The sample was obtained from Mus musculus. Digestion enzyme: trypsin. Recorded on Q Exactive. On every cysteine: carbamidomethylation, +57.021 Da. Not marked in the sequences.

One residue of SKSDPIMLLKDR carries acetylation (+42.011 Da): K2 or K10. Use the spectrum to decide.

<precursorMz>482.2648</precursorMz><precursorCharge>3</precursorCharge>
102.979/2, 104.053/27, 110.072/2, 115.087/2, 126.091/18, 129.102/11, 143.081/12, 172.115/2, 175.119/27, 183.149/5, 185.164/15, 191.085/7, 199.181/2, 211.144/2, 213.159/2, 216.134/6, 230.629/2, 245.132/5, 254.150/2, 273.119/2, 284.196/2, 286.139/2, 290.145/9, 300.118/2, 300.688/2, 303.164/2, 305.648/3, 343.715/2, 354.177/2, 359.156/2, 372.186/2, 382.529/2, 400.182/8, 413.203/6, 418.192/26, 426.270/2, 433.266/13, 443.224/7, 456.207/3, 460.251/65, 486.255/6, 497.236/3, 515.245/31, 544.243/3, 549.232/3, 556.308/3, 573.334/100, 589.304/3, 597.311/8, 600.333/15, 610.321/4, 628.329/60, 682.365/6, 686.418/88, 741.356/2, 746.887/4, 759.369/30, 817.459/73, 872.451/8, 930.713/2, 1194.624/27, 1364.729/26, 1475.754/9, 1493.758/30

The peptide is SKSDPIMLLK[Acetyl]DR, with the modification on K10. Checked against y4 at 573.334, y5 at 686.418 and y6 at 817.459: K10 fits, no fit for K2.

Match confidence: very high
Marked peaks: M immonium = 104.05; K(ac)-17 immonium = 126.09; b3-18^2+ = 143.08; y1 = 175.12; int PI-28 = 183.15; int PI = 211.14; b2 = 216.13; y3^2+ = 230.63; int IM = 245.13; y2-17 = 273.12; int LK[Acetyl] = 284.20; b3-17 = 286.14; y2 = 290.15; int SDP = 300.12; b3 = 303.16; y5^2+ = 343.72; b4-18 = 400.18; int SDPI = 413.20; b4 = 418.19; y3-17 = 443.22; y3 = 460.25; b5-18 = 497.24; b5 = 515.25; y4-17 = 556.31; y4 = 573.33; a6 = 600.33; b6-18 = 610.32; b6 = 628.33; y5 = 686.42; b7-18 = 741.36; b7 = 759.37; y6 = 817.46; b8 = 872.45